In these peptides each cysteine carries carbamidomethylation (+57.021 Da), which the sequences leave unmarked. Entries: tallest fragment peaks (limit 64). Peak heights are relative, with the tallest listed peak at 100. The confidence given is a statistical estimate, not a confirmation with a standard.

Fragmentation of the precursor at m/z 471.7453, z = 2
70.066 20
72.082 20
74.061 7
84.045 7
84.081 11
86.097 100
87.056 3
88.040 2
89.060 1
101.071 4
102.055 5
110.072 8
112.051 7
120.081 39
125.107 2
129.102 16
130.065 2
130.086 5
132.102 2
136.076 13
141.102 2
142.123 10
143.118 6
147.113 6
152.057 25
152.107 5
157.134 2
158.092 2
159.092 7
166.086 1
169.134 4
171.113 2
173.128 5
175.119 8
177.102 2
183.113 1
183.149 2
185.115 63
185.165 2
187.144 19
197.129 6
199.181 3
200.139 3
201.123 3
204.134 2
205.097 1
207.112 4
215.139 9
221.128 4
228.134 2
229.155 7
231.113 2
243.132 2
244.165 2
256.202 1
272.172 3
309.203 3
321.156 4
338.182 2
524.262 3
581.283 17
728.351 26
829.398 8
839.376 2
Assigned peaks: 175.119 -> y1, 338.182 -> y2, 524.262 -> y3, 581.283 -> y4, 728.351 -> y5, 829.398 -> y6, 215.139 -> b2, 158.092 -> y1-NH3, 321.156 -> y2-NH3, 197.129 -> b2-H2O, 187.144 -> a2, 177.102 -> int FG-CO, 205.097 -> int FG, 74.061 -> immonium T, 86.097 -> immonium L/I, 120.081 -> immonium F, 136.076 -> immonium Y, 159.092 -> immonium W
Sequence: LTFGWYR
How sure: 0.99
Modified residues: none; Theoretical neutral mass: 941.4759 Da; Share of listed intensity explained: 48%; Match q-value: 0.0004; Organism: Mus musculus; Neutral mass: 941.476 Da

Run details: Species: Mus musculus. The sample: strain: NOD; material: pancreatic islets. The sample was digested using trypsin. Measured on timsTOF. These are deconvoluted peaks, so an ion of higher charge, the precursor included, can appear at its 1+ m/z.